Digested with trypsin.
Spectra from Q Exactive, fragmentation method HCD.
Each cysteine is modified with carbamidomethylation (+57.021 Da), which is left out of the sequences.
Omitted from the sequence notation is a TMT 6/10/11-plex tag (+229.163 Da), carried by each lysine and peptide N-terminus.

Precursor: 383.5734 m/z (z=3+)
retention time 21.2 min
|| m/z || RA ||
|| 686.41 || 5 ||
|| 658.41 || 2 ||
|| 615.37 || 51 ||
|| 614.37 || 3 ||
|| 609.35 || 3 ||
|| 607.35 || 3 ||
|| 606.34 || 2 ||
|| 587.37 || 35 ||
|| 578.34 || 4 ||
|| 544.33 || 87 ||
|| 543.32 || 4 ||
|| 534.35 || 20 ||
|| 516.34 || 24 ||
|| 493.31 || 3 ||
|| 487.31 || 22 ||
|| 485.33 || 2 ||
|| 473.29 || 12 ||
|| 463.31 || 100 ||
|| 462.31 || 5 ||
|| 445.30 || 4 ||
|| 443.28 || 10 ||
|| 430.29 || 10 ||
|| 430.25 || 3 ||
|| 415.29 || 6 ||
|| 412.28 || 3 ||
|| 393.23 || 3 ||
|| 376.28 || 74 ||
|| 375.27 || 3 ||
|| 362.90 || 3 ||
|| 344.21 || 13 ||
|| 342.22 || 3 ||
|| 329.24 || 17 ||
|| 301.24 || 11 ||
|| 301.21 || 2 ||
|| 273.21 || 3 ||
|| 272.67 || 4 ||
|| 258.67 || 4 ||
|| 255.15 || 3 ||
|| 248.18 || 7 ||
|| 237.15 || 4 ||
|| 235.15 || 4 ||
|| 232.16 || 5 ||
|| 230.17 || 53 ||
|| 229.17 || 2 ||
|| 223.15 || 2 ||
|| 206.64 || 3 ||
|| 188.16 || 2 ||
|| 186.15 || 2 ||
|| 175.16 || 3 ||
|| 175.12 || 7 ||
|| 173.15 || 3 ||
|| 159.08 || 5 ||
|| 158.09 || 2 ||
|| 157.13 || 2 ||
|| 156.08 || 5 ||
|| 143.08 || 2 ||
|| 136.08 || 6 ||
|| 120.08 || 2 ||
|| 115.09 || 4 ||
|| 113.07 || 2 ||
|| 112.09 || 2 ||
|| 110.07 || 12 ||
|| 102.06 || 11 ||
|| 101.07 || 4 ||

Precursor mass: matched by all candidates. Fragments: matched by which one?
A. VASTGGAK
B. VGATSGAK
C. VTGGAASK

Choice C, VTGGAASK. b and y ion matches: 3 for A, 2 for B and 10 for C.

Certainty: 0.99
Interpreted peaks: 376.28 y1; 463.31 y2; 232.16 y2++; 534.35 y3; 329.24 b1; 430.29 b2; 487.31 b3; 544.33 b4; 615.37 b5; 686.41 b6; 445.30 y2-H2O; 223.15 y2-H2O++; 516.34 y3-H2O; 258.67 y3-H2O++; 587.37 y4-H2O; 412.28 b2-H2O; 301.24 a1; 658.41 a6; 115.09 int AA-CO; 143.08 int AA; 159.08 int TG; 230.17 cleaved tag